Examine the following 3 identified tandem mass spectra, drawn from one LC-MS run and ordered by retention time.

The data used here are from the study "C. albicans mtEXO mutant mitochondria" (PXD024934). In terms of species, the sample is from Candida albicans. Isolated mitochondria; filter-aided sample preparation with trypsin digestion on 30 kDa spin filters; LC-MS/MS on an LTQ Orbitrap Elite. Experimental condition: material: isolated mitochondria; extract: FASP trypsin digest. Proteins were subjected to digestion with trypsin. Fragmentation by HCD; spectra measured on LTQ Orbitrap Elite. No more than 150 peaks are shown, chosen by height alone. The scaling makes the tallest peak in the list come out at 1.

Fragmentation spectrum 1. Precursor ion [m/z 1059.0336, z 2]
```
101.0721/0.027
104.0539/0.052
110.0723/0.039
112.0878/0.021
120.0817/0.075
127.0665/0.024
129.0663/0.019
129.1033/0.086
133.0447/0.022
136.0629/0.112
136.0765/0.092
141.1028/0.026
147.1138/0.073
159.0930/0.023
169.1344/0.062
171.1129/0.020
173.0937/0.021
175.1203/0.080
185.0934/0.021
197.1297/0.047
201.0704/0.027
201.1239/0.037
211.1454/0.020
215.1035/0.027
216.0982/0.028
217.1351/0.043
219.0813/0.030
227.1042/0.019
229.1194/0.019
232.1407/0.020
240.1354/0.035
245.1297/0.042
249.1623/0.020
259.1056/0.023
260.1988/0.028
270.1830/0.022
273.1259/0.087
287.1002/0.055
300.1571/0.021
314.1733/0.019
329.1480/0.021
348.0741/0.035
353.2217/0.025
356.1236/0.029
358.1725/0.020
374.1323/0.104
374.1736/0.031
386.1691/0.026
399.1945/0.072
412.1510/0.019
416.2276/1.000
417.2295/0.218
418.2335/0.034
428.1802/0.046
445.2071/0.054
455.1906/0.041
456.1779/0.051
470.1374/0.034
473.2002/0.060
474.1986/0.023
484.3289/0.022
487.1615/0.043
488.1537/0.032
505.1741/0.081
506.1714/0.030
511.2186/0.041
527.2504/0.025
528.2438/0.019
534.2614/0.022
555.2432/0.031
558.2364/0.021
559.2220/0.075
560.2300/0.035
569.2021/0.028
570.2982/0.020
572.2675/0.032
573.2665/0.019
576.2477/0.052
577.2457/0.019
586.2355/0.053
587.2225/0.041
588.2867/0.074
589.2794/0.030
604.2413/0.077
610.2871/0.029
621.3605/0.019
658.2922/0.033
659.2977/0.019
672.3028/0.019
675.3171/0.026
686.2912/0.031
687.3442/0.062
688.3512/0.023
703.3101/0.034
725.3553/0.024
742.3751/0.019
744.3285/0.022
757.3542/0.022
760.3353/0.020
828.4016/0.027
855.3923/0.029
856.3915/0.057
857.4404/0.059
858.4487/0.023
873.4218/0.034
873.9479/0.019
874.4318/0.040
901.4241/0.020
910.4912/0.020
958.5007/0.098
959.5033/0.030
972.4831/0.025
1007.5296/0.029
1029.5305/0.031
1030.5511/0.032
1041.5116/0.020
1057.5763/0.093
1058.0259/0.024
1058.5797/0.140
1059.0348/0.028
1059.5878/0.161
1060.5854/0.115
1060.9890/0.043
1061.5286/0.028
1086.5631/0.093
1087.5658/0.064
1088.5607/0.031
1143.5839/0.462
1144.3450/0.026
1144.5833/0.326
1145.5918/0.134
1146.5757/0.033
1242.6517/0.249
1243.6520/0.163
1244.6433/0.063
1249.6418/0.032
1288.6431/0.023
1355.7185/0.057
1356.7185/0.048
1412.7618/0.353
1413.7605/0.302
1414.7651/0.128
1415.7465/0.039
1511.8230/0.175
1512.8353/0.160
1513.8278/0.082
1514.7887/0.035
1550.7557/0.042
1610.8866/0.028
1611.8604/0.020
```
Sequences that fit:
* MSGNDVVGLVGGATGLVGDPSGR picked at isotope +2 - 99%
Assigned peaks:
101.0721	internal-GA-CO
104.0539	immonium M
112.0878	immonium R-NH3
129.0663	internal-GA
171.1129	internal-GL
173.0937	internal-AT
175.1203	y1
185.0934	internal-PS
201.0704	b2-H2O
215.1035	internal-DV
219.0813	b2
232.1407	y2
259.1056	internal-SGN
270.1830	internal-VGL
287.1002	internal-GND
314.1733	internal-DVV
329.1480	internal-NDV
374.1323	internal-SGND
386.1691	internal-GNDV
399.1945	y4-NH3
416.2276	y4
417.2295	y4 13C
418.2335	y4 13C2
487.1615	b5-H2O
488.1537	b5-NH3
505.1741	b5
576.2477	a6
577.2457	a6 13C
586.2355	b6-H2O
587.2225	b6-NH3
588.2867	y6
604.2413	b6
675.3171	a7
686.2912	b7-NH3
687.3442	y7
688.3512	y7 13C
703.3101	b7
760.3353	b8
856.3915	b9-NH3
857.4404	y9
858.4487	y9 13C
873.4218	b9
874.4318	b9 13C
958.5007	y10
959.5033	y10 13C
972.4831	b10
1029.5305	y11
1086.5631	y12
1087.5658	y12 13C
1088.5607	y12 13C2
1143.5839	y13
1144.5833	y13 13C
1145.5918	y13 13C2
1242.6517	y14
1243.6520	y14 13C
1355.7185	y15
1356.7185	y15 13C
1412.7618	y16
1413.7605	y16 13C
1414.7651	y16 13C2
1511.8230	y17
1512.8353	y17 13C
1513.8278	y17 13C2
1610.8866	y18

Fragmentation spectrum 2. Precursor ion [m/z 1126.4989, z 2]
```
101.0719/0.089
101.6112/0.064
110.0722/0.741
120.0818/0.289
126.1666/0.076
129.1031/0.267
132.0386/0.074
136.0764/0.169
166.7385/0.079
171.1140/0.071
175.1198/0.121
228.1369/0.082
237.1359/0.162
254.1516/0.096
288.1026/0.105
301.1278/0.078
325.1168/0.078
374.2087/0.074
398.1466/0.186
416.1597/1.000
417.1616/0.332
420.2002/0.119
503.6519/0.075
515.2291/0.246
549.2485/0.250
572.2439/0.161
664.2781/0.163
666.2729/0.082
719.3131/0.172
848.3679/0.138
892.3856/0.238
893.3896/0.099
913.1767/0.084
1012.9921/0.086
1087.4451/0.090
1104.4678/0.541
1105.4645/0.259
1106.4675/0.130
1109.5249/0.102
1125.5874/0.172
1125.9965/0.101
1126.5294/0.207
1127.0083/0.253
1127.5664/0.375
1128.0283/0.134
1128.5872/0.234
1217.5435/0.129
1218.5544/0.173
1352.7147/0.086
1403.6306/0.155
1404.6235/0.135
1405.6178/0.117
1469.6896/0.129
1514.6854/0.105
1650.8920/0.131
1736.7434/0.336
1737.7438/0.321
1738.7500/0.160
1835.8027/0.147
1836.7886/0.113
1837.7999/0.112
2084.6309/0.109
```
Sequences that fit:
* DYHVGFEWLPDIDDEGGMR picked at isotope +1 - 99%
Assigned peaks:
110.0722	immonium H
120.0818	immonium F
136.0764	immonium Y
175.1198	y1
237.1359	internal-HV
301.1278	internal-YH
398.1466	b3-H2O
416.1597	b3
417.1616	b3 13C
420.2002	y4
515.2291	b4
549.2485	y5
572.2439	b5
664.2781	y6
719.3131	b6
848.3679	b7
892.3856	y8
893.3896	y8 13C
1087.4451	y10-NH3
1104.4678	y10
1105.4645	y10 13C
1106.4675	y10 13C2
1125.9965	p++
1217.5435	y11
1218.5544	y11 13C
1403.6306	y12
1404.6235	y12 13C
1405.6178	y12 13C2
1514.6854	y13-H2O
1736.7434	y15
1737.7438	y15 13C
1738.7500	y15 13C2
1835.8027	y16

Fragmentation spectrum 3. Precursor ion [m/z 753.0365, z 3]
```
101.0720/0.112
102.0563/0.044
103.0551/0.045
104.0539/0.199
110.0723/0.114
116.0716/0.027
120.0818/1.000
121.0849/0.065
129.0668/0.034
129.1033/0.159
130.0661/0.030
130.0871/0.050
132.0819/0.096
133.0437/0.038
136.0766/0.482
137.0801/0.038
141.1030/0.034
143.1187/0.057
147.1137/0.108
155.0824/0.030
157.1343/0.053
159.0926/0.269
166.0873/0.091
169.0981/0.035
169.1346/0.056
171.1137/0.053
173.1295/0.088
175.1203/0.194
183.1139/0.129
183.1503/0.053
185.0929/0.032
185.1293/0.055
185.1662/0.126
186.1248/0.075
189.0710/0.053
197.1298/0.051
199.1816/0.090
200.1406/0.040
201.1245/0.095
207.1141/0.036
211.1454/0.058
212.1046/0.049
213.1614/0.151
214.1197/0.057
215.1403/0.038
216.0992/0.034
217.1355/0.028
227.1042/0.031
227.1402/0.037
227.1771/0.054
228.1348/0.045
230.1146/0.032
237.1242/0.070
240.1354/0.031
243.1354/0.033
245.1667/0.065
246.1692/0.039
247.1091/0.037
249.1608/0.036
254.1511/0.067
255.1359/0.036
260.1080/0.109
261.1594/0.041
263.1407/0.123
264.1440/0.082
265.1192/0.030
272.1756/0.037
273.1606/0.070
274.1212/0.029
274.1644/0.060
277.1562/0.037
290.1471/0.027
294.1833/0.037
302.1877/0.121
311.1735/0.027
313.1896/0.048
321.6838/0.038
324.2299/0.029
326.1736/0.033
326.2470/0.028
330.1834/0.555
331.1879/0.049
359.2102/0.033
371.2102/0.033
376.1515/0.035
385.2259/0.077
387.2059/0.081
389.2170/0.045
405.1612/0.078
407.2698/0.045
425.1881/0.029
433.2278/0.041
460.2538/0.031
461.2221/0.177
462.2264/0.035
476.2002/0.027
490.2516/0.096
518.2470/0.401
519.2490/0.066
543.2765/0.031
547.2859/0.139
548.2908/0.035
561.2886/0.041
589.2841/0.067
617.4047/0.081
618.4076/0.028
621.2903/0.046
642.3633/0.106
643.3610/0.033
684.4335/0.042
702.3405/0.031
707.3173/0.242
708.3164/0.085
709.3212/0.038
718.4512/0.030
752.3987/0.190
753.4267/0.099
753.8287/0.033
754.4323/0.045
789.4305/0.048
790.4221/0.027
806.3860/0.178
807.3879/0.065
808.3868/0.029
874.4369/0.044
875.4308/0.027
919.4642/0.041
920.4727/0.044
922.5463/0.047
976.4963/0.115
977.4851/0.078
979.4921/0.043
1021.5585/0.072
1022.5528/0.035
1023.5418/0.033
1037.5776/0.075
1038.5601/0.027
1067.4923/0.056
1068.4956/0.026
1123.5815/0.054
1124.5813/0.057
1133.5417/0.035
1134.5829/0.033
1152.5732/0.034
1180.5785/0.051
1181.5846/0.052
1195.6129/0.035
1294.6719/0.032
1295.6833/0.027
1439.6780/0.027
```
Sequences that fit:
* YTELNPVGMGAFGLVC[+57.0215]SAVDR picked at isotope +1 - 99%
Assigned peaks:
102.0563	immonium E
104.0539	immonium M
120.0818	immonium F
121.0849	immonium F 13C
133.0437	immonium C(cam)
136.0766	immonium Y
137.0801	immonium Y 13C
175.1203	y1
237.1242	a2
247.1091	b2-H2O
254.1511	internal-PVG
260.1080	internal-MGA
265.1192	b2
290.1471	y2
311.1735	internal-NPV
371.2102	y3-H2O
376.1515	b3-H2O
389.2170	y3
460.2538	y4
547.2859	y5
548.2908	y5 13C
589.2841	y11-NH3++
621.2903	b5
707.3173	y6
708.3164	y6 13C
709.3212	y6 13C2
806.3860	y7
807.3879	y7 13C
808.3868	y7 13C2
874.4369	b8
919.4642	y8
920.4727	y8 13C
976.4963	y9
1133.5417	b11
1439.6780	y14